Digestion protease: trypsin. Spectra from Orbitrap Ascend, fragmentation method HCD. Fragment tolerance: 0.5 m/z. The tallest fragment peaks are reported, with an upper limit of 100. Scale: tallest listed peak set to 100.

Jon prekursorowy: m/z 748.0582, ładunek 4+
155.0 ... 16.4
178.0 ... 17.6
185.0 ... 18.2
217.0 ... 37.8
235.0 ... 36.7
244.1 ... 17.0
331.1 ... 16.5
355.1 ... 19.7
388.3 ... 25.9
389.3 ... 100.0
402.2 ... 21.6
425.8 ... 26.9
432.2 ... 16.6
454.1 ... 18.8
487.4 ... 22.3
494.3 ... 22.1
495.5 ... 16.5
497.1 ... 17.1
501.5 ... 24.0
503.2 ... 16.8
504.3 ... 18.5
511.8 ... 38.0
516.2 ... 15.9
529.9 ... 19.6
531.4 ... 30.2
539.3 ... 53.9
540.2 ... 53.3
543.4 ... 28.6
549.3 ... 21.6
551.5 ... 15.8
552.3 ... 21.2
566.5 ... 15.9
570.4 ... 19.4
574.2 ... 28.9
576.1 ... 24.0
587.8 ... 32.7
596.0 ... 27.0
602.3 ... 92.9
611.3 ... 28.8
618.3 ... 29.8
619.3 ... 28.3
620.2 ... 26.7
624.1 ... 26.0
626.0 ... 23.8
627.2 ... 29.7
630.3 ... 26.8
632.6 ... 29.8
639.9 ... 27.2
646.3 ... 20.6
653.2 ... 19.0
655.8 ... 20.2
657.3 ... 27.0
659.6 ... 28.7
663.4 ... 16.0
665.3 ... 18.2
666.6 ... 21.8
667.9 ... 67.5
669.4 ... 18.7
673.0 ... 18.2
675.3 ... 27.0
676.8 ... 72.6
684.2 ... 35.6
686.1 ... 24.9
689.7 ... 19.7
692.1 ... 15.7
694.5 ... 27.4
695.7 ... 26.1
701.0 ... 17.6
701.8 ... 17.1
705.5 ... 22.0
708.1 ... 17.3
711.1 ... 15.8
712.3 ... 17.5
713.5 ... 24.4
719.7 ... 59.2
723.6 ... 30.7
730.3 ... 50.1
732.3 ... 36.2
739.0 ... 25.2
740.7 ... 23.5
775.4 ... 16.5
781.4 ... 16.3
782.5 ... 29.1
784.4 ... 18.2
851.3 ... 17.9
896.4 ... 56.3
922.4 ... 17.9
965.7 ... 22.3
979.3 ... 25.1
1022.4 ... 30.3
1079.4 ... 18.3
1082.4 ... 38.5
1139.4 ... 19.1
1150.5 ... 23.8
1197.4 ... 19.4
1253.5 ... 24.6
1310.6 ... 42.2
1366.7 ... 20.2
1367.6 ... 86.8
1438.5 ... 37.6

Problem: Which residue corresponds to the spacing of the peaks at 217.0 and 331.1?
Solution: The gap comes to 114.1. The residue that fits is asparagine (N), residue mass 114.0.

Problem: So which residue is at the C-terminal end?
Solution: K, lysine.

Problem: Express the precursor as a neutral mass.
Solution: In daltons, 2988.204, from (m/z − 1.00728) × 4.

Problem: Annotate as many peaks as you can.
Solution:
155.0 → y1 +K(+8)
389.3 → y3 +PH
504.3 → y4 +D
619.3 → y5 +D
782.5 → y6 +Y
1082.4 → y9 +GEN
1139.4 → y10 +G
570.4 → y10(2+)
1253.5 → y12 +GG
1310.6 → y13 +G
655.8 → y13(2+)
1367.6 → y14 +G
1438.5 → y15 +A
719.7 → y15(2+)
217.0 → b2 +TD
331.1 → b3 +N
402.2 → b4 +A
574.2 → b6 +GD
676.8 → b17(2+)
712.3 → b18(2+) +A
740.7 → b19(2+) +G
667.9 → b17-H2O(2+)
684.2 → y14(2+) or b7-H2O
896.4 → y7 or b9

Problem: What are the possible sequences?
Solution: TDNAGDQHGGGGGGGGGAGAAGGGGGGENYDDPHK(+8)
Conf.: confident, 99%

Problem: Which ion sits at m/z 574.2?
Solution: The ion at m/z 574.2 is b6, corresponding to the first 6 residues (TDNAGD), charge 1+.

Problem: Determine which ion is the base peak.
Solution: Peak at m/z 389.3, assigned y3: the last 3 residues (PHK), charge 1+.

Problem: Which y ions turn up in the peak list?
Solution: y1, y3, y4, y5, y6, y9, y10, y12, y13, y14 and y15.

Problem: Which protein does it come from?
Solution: Heterogeneous nuclear ribonucleoprotein L (HNRNPL, P14866), residues 63 to 97.